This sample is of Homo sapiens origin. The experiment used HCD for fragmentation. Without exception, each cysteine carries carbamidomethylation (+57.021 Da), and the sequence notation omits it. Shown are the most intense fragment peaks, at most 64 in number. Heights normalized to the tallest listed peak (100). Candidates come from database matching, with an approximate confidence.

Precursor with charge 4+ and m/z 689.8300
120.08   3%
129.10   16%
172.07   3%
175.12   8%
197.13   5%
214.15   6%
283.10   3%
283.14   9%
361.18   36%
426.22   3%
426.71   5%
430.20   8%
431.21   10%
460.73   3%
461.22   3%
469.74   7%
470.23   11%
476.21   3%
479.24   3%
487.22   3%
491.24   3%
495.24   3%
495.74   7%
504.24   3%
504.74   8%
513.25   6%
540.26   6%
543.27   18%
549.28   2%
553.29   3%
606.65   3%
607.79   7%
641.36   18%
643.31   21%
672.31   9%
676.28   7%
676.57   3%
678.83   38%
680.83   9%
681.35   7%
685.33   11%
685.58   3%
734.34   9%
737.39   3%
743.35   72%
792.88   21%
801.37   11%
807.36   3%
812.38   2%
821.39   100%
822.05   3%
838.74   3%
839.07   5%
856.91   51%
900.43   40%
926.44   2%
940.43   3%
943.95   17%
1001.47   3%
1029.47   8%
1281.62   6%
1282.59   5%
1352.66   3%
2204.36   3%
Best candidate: LTREAQGNSSAGVEAAEQRPVEDGER
Estimated confidence: good, 90%
Formula: C110H182N38O45; Mass error: -7.7 ppm; Intensity explained: 71%; Precursor neutral mass: 2755.291 Da; Residues the ladder does not order: L1-Q6, G7-N8, P20-E22, G24-E25
Labelled peaks: 172.07 (int GN); 175.12 (y1); 197.13 (b2-H2O); 361.18 (y3); 470.23 (b9-H2O^2+); 476.21 (y4); 479.24 (b9^2+); 543.27 (y9^2+); 607.79 (y10^2+); 643.31 (y11^2+); 678.83 (y12^2+); 685.33 (precursor-H2O^4+); 685.58 (precursor-H2O^4+ iso1); 734.34 (y13-H2O^2+); 743.35 (y13^2+); 792.88 (y14^2+); 801.37 (y7); 812.38 (y15-H2O^2+); 821.39 (y15^2+); 856.91 (y16^2+); 900.43 (b18^2+); 943.95 (y18^2+); 1029.47 (y20^2+); 1282.59 (b25-H2O^2+)